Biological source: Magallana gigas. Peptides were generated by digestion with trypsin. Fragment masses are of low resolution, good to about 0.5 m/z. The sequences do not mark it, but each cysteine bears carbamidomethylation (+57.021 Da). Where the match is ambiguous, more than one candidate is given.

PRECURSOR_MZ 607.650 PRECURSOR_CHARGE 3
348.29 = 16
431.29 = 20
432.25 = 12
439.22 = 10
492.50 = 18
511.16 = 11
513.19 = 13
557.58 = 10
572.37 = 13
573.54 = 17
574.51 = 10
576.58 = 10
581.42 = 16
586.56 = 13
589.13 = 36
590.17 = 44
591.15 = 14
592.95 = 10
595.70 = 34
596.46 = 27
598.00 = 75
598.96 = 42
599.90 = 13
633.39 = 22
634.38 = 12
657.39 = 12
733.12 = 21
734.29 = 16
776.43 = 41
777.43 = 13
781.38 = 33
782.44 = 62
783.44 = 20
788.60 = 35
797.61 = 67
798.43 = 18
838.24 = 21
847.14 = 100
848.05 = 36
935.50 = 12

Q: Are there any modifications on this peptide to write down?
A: No modification to report.

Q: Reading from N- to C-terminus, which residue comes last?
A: Lysine, symbol K.

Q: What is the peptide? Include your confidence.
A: KVEGDKTQSSQPEIFK [very strong]

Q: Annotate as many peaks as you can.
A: {"b5-H2O": 511.16, "y5": 633.39, "y5 13C": 634.38, "b6": 657.39, "y13(2+)": 733.12, "y14(2+)": 797.61, "b15(2+) or y15-H2O(2+)": 838.24, "y15(2+)": 847.14, "y8": 935.50}

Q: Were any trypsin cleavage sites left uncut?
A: Cleavage was missed after K1 and K6, for a total of 2.

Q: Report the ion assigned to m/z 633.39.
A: The ion y5 accounts for m/z 633.39: the last 5 residues (PEIFK), charge 1+.

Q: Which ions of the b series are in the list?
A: b6.